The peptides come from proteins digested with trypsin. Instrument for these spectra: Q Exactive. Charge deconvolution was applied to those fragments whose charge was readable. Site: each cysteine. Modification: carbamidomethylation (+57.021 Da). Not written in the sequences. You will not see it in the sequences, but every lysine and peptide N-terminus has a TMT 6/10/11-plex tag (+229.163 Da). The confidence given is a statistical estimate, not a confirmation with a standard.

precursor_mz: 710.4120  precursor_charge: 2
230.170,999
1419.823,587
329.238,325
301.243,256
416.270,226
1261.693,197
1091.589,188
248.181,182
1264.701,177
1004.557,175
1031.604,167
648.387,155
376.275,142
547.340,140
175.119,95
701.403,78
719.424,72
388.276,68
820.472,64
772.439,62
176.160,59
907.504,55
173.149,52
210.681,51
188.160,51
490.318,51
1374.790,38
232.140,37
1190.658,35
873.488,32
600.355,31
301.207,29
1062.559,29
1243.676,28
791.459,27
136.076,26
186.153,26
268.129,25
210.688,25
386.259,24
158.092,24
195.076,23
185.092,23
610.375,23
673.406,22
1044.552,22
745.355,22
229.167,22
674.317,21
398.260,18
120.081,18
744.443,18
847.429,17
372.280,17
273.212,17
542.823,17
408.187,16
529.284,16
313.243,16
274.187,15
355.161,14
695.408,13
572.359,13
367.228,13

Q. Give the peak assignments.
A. intact tag 230.170, a1 301.243, b1 329.238, y1 376.275, a2 388.276, b2-H2O 398.260, b2 416.270, y2 490.318, y3 547.340, a4 572.359, b4 600.355, y4 648.387, a5 673.406, b5 701.403, y5 719.424, a6 744.443, b6 772.439, y6 820.472, b7 873.488, y7 907.504, y8 1004.557, b9 1044.552, y9 1091.589, precursor 1419.823

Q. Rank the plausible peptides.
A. VSPSTATGNK (confidence 99%)

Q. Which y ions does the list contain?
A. y1, y2, y3, y4, y5, y6, y7, y8 and y9.

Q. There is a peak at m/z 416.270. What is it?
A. m/z 416.270 is due to b2, that is, the first 2 residues (VS), charge 1+.

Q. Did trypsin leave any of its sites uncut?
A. No site was missed.

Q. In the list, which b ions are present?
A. b1, b2, b4, b5, b6, b7 and b9.